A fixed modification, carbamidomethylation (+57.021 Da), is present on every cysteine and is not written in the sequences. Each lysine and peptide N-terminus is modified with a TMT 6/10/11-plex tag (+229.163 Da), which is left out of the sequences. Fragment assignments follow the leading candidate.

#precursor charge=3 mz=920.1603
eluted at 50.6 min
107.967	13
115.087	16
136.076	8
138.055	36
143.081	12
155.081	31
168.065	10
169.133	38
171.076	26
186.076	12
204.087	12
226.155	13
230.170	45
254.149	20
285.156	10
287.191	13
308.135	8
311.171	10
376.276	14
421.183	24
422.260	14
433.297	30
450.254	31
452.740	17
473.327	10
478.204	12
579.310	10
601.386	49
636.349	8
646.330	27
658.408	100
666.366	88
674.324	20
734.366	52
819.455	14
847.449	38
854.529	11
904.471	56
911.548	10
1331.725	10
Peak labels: [(376.28, "y1+"), (433.30, "y2+"), (601.39, "y4+"), (658.41, "y5+"), (854.53, "y7+"), (911.55, "y8+"), (1331.73, "y12+"), (666.37, "y12++"), (287.19, "b1+"), (450.25, "b2+"), (734.37, "b5+"), (847.45, "b6+"), (904.47, "b7+"), (422.26, "a2+"), (819.46, "a6+"), (115.09, "internal AA-CO"), (143.08, "internal AA"), (155.08, "internal GP"), (171.08, "internal P[Oxidation]G"), (254.15, "internal GPV"), (285.16, "internal GNI"), (308.14, "internal GP[Oxidation]H"), (311.17, "internal GPVG"), (421.18, "internal P[Oxidation]GP[Oxidation]H"), (478.20, "internal P[Oxidation]GP[Oxidation]HG"), (136.08, "Y immonium"), (230.17, "tag ion")]
Rank 1: GYP[Oxidation]GNIGPVGAAGAP[Oxidation]GP[Oxidation]HGPVGPAGK - less likely or GYP[Oxidation]GNIGPVGAAGAP[Oxidation]GPH[Oxidation]GPVGPAGK - less likely
Same sequence; the site is what is uncertain.
Precursor neutral mass: 2757.459 Da

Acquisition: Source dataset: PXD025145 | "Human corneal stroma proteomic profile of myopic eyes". The sample originates from Homo sapiens. Cross-sectional case-control study comparing the corneal stroma proteome of eyes with low versus high myopia, using lenticules removed during small incision lenticule extraction surgery. Nine eyes per group were pooled into three mixtures per group, labelled with TMT and analysed together in one multiplex split into fractions; key proteins were validated by PRM. Recorded for this sample: run type: fraction series; material: corneal stroma tissue (surgical lenticule); clinical group: myopia; tmt channels: low myopia (3 pools) and high myopia (3 pools); fraction: fraction 11. Protease for the digest: trypsin. Mass spectrometer Q Exactive, fragmentation HCD.